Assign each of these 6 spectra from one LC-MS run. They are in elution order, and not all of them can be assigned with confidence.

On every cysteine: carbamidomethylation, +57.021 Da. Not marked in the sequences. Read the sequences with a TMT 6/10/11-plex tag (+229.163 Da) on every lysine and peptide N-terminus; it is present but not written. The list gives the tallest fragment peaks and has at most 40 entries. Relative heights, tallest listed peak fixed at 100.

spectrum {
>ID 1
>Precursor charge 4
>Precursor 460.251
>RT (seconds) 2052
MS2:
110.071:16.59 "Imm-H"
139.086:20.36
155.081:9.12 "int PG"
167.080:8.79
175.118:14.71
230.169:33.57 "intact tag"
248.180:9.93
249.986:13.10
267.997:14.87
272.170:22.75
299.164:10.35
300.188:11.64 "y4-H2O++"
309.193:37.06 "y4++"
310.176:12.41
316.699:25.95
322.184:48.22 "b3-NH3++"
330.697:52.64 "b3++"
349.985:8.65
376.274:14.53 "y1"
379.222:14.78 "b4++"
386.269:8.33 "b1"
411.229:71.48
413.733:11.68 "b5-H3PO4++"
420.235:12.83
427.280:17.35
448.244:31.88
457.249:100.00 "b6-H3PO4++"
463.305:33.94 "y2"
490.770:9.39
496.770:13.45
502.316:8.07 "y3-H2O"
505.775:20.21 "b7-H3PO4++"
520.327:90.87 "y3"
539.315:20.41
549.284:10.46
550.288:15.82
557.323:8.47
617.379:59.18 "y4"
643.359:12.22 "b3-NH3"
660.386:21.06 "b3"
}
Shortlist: {"RHHPS(ph)SPLPGSK": "60%", "RHHPSS(ph)PLPGSK": "40%"}

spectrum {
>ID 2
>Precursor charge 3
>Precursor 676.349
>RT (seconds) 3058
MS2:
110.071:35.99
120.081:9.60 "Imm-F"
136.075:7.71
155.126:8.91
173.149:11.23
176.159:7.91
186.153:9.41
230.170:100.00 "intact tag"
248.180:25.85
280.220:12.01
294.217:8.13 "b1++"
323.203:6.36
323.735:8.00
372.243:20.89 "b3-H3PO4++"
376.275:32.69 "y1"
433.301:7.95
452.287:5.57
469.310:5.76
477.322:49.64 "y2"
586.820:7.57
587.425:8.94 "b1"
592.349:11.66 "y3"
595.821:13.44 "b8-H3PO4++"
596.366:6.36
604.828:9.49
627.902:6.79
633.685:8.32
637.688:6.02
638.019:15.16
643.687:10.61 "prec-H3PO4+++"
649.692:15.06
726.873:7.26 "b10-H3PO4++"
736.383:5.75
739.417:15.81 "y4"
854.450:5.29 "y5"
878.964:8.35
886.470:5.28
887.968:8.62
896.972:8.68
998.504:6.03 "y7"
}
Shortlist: {"KSS(ph)TSGSDFDTK": "75%", "KS(ph)STSGSDFDTK": "20%"}

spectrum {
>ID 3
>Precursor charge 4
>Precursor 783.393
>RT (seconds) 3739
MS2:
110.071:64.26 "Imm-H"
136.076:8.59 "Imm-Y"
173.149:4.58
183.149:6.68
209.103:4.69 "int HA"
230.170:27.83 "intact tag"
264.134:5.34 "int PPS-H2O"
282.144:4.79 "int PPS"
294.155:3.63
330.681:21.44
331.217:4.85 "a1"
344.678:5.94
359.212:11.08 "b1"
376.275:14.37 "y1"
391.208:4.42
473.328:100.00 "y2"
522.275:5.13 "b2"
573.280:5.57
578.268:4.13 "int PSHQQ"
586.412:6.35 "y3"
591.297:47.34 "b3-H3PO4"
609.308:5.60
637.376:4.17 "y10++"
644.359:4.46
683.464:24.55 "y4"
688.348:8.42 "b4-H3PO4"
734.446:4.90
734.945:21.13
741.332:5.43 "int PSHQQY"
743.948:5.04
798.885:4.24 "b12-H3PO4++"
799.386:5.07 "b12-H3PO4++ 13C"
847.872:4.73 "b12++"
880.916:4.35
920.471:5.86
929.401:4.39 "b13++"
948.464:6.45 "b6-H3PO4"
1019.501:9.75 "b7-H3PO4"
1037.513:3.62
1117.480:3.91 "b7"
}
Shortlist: {"EYS(ph)PPYAPSHQQYPPSHATPLPK": "95%"}
Intensity explained: 78%; Bond coverage: 9 of 22

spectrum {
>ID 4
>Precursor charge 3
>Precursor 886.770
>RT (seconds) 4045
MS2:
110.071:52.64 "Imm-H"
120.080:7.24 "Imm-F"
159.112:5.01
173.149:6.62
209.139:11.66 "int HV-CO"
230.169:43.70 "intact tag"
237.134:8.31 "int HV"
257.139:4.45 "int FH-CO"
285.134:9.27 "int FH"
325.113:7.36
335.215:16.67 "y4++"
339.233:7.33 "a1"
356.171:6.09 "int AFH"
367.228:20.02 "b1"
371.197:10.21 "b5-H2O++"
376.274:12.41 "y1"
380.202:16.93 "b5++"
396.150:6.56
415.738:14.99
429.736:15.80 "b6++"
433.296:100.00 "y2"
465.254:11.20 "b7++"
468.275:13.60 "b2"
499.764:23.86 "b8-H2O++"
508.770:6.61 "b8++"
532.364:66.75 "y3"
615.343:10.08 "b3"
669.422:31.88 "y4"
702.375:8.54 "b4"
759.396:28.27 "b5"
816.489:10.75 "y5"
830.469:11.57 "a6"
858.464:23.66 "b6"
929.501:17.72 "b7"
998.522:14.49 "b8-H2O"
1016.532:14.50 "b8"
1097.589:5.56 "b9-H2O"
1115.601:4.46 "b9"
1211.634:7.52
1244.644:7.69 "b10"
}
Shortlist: {"HTFSGVASVES(ph)SSGEAFHVGK": "40%", "HTFSGVASVESS(ph)SGEAFHVGK": "30%", "HTFSGVASVESSS(ph)GEAFHVGK": "30%"}

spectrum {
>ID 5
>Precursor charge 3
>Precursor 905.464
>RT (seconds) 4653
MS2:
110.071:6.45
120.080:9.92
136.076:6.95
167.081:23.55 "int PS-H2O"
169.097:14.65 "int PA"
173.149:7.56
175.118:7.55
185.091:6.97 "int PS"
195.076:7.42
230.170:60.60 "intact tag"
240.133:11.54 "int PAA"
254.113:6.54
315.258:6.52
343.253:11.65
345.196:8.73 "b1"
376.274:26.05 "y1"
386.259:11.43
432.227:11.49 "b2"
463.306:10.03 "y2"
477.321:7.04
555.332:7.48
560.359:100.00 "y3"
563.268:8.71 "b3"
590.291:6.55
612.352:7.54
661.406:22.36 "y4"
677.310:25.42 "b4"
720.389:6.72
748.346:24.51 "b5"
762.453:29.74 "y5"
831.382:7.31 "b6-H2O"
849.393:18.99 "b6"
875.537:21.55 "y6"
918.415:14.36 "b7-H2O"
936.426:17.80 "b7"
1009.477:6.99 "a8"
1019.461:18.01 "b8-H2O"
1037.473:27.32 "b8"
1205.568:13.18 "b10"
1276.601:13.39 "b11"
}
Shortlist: {"DSMNATSTPAALS(ph)PSVLTTPSK": "75%", "DSMNATSTPAALSPS(ph)VLTTPSK": "20%"}

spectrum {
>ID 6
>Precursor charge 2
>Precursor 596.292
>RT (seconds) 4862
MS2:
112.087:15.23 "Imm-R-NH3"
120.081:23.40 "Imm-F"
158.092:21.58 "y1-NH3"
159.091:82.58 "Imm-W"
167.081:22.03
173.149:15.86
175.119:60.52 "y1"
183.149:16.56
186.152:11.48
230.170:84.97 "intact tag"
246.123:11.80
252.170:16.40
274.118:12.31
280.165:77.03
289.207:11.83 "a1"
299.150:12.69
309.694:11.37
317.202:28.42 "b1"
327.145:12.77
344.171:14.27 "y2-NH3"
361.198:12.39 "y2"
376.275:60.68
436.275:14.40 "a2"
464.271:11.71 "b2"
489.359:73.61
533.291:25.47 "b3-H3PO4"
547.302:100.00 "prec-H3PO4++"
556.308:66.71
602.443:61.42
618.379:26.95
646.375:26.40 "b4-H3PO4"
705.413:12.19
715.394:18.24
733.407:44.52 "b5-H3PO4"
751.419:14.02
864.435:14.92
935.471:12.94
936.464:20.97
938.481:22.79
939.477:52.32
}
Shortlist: {"SFS(ph)LSWR": "80%", "SFSLS(ph)WR": "15%"}

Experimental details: Sample from Homo sapiens. Protein digestion was performed with trypsin. The mass spectrometer was Q Exactive.